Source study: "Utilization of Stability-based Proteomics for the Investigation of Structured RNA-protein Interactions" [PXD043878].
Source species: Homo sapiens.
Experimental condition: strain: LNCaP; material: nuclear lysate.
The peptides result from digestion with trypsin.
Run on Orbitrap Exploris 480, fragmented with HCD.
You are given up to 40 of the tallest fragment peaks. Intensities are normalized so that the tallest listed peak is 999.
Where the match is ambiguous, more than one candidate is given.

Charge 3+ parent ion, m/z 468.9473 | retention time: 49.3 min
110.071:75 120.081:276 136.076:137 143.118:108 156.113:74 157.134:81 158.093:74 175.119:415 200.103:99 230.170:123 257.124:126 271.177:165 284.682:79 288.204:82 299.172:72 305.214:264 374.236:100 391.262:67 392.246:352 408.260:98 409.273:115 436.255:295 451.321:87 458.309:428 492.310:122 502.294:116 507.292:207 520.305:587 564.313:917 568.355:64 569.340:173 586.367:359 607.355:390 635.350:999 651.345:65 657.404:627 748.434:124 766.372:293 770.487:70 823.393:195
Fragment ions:
175.119 y1 +R
288.204 y2 +I
458.309 y4 +GL
586.367 y5 +Q
657.404 y6 +A
770.487 y7 +I
436.255 b1 +[TMTpro]-M
507.292 b2 +A
564.313 b3 +G
635.350 b4 +A
748.434 b5 +I
158.093 y1-NH3
271.177 y2-NH3
569.340 y5-NH3
408.260 a1
607.355 a4
200.103 AQ internal
257.124 AQG internal
299.172 QGL internal
305.214 tag ion
Proposed sequence: [TMTpro]-MAGAIAQGLIR [high, 99%]
Monoisotopic mass: 1403.8243 Da
Mass error: -3.0 ppm
Intensity explained: 66%
Cleavages seen: 9 of 10
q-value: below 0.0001
Protein match: Pyrroline-5-carboxylate reductase 3 (PYCR3, Q53H96)
Protein positions: 19-29
Protein's organism: Homo sapiens